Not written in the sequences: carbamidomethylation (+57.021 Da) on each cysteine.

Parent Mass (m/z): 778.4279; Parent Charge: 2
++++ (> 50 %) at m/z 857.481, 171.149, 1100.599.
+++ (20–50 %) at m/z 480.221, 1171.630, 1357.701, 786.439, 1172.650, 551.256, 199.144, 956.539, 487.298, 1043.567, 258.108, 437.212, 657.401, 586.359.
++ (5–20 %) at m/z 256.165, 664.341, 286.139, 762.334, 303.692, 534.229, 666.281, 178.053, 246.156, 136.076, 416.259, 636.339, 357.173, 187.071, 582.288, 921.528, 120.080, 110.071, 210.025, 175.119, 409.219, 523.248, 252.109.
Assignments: 175.12: y1 +R | 246.16: y2 +A | 416.26: y4 +GI | 487.30: y5 +A | 586.36: y6 +V | 657.40: y7 +A | 786.44: y8 +E | 857.48: y9 +A | 956.54: y10 +V | 1043.57: y11 +S | 1100.60: y12 +G | 1171.63: y13 +A | 1357.70: y15 +GE | 199.14: b2 +VV | 256.17: b3 +G | 582.29: b7-H2O | 171.15: a2 | 187.07: internal GE | 258.11: internal GEA | 286.14: internal VGE | 357.17: internal VGEA
Best hit: VVGEAGSVAEAVAGIAR - confident, 99%
Molecular formula: C66H114N20O23; Theoretical neutral mass: 1554.8366 Da; Error: +3.0 ppm; Cleavages seen: 14 of 16; Measured neutral mass: 1554.841 Da

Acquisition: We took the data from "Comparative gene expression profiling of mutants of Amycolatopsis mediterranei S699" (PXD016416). Species sampled: Amycolatopsis mediterranei S699. The peptides result from digestion with trypsin. Source instrument: Q Exactive.